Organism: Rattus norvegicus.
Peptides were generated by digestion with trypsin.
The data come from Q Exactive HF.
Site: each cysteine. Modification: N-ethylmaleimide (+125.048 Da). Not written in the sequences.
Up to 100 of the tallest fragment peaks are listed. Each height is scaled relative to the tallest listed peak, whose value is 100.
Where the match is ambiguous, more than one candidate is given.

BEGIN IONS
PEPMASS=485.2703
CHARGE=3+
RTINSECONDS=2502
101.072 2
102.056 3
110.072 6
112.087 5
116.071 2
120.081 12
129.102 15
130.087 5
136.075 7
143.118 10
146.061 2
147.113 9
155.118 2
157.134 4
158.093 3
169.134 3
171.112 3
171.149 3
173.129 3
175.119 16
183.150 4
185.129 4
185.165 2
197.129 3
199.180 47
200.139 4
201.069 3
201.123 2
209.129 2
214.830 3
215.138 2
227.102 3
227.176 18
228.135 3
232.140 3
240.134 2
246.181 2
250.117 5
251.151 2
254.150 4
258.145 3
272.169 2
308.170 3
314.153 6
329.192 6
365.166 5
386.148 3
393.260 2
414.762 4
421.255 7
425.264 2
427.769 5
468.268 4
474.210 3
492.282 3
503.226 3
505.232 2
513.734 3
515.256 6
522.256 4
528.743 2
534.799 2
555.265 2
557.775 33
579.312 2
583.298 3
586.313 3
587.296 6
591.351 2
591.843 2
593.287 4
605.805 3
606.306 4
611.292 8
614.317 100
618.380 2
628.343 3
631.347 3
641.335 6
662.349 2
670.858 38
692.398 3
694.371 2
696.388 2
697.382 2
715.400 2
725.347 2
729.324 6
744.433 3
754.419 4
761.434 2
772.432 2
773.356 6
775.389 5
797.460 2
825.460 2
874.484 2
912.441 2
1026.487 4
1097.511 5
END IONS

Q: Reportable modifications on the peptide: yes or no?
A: No, none to report.

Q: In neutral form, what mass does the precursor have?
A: Neutral mass = 3 × (m/z − 1.00728) = 1452.789 Da.

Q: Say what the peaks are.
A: 175.12 y1, 474.21 y3, 587.30 y4, 773.36 y6, 522.26 y8(2+), 557.78 y9(2+), 614.32 y10(2+), 670.86 y11(2+), 227.18 b2, 158.09 y1-17, 386.15 y2-17, 912.44 y7-17, 1026.49 y8-17, 1097.51 y9-17, 605.81 y10-17(2+), 662.35 y11-17(2+), 199.18 a2, 157.13 IA-28 internal, 185.13 IA internal, 102.06 immonium E, 112.09 immonium R-17, 606.31 y10-17(2+) M+1

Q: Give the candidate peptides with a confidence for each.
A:
1. ILIANRGEIACR: 99%

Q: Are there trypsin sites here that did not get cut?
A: The peptide has 1, after R6.